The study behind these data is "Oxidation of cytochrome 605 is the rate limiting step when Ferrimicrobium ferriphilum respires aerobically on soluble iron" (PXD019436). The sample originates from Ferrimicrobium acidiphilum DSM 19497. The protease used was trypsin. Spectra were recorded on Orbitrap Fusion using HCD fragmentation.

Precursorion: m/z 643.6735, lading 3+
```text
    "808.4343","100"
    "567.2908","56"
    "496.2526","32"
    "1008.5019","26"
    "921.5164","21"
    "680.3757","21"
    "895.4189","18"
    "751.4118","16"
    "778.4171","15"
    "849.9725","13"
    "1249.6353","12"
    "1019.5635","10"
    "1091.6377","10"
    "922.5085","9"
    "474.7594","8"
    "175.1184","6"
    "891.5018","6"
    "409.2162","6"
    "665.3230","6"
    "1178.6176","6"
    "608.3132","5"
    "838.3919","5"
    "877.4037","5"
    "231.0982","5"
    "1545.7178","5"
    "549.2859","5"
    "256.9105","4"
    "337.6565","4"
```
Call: ETPEGPNIGLIGALASYAR - 99%
Share of listed intensity explained: 81% | Bond coverage: 11 of 18 | Protein match: DNA-directed RNA polymerase subunit beta (rpoB, A0A0D8FWV3) | Measured neutral mass: 1927.999 Da | Specificity: one end was not made by the enzyme | Stretches of unproven order: E1-T2, P3-I8, Y17-A18
Peaks accounted for: {"808.4343": "y8", "567.2908": "y5", "496.2526": "y4", "1008.5019": "b10", "921.5164": "y9", "680.3757": "y6", "895.4189": "b9", "751.4118": "y7", "849.9725": "y17^2", "1249.6353": "b13", "175.1184": "y1", "409.2162": "y3", "1178.6176": "b12", "838.3919": "b8", "877.4037": "b9-18", "231.0982": "b2", "549.2859": "y5-18"}